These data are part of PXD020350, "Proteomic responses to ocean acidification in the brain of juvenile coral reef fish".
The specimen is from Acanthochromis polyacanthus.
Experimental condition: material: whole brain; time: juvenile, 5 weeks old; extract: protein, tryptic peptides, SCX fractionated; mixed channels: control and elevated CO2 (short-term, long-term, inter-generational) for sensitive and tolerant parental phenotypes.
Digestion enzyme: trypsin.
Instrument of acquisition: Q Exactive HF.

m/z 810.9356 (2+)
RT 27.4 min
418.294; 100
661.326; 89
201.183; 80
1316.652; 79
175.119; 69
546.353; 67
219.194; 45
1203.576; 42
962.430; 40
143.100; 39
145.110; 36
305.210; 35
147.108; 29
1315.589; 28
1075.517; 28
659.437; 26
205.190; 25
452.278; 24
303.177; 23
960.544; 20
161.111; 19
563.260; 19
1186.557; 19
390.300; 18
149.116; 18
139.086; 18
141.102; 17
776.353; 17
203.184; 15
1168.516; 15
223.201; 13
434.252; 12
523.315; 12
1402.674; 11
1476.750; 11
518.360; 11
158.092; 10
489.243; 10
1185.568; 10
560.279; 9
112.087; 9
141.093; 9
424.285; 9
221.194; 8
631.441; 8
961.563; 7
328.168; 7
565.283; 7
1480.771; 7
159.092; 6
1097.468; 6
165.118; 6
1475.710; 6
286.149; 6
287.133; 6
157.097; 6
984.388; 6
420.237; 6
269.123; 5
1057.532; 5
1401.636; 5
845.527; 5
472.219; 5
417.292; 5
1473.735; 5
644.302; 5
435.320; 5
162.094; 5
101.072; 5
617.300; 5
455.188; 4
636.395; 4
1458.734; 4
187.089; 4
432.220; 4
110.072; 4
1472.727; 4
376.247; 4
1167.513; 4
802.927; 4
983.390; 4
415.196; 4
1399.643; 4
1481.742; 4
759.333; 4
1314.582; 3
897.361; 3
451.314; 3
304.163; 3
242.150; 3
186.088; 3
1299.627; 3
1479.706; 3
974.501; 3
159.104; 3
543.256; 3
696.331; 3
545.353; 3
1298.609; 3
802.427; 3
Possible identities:
* [+304.2054]-LQIWDTAGQER [65%]
* [+304.2054]-LQLWDTAGQER [25%]
* [+304.2054]-IQLWDTAGQER [5%]
These differ only by I and L, which have the same mass.
Annotated peaks (first sequence):
y1 175.119
y2 304.163
y3 432.220
y4 489.243
y5 560.279
y6 661.326
y7 776.353
y8 962.430
y9 1075.517
y10 1203.576
b1 418.294
b2 546.353
b3 659.437
b4 845.527
b5 960.544
y1-NH3 158.092
y2-H2O 286.149
y2-NH3 287.133
y3-NH3 415.196
y4-NH3 472.219
y5-NH3 543.256
y6-NH3 644.302
y7-NH3 759.333
y10-H2O 1185.568
y10-NH3 1186.557
a1 390.300
a2 518.360
a3 631.441
p-NH3^2 802.427
internal GQ 186.088
internal QI 242.150
immonium Q 101.072
immonium R-NH3 112.087
immonium W 159.092
whole tag 305.210
p-NH3^2 M+1 802.927